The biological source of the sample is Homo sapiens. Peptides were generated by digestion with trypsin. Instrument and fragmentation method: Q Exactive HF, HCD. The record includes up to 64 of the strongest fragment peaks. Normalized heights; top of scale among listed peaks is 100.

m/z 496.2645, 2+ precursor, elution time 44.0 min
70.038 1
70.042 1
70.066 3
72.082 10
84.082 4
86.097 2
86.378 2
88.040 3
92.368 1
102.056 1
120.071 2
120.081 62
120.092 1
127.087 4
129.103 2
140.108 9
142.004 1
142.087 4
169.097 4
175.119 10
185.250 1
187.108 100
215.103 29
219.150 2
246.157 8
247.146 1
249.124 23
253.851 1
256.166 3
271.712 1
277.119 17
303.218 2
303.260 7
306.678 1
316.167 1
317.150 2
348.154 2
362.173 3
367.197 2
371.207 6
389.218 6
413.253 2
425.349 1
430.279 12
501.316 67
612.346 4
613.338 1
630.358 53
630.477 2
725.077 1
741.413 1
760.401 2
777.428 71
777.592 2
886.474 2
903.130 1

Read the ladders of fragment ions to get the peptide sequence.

For the precursor at m/z 496.2645 in charge state 2+, the neutral mass is 990.514 Da.

Series: y; read from: C-terminus; start: water plus a proton (19.018):
y1 175.119: +156.101 = R
y2 246.157: +71.038 = A
y? 430.279: +184.122 = a gap that fits A + L/I (order open)
y? 501.316: +71.037 = A
y? 630.358: +129.042 = E
y? 777.428: +147.070 = F
From the end of the y ladder to the whole peptide (MH+): 214.09 = a gap that fits D + V (order open)

Take a proton (1.007) as the start and read the b series from the N-terminus:
b2 215.103: +214.096 = a gap that fits D + V (order open)
b3 362.173: +147.070 = F

Partial sequence: [214.096 Da]FEA[184.122 Da]AR.

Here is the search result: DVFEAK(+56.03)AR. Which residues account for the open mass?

214.096: DV, 214.095 by calculation
184.122: K(+56.03), 184.121 by calculation
The peptide's calculated mass is 990.513 Da.

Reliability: 0.90
What each peak is:
ion	m/z
y1	175.119
y2	246.157
y3	430.279
y4	501.316
y5	630.358
y6	777.428
y6 2+	389.218
b2	215.103
b3	362.173
y3-NH3	413.253
y5-H2O	612.346
y5-NH3	613.338
y5-H2O 2+	306.678
y6-NH3	760.401
a1	88.040
a2	187.108
int VF-CO	219.150
int VF	247.146
int FE-CO	249.124
int AK(+56.03)	256.166
int FE	277.119
int FEA	348.154
Imm-V	72.082
Imm-E	102.056
Imm-F	120.081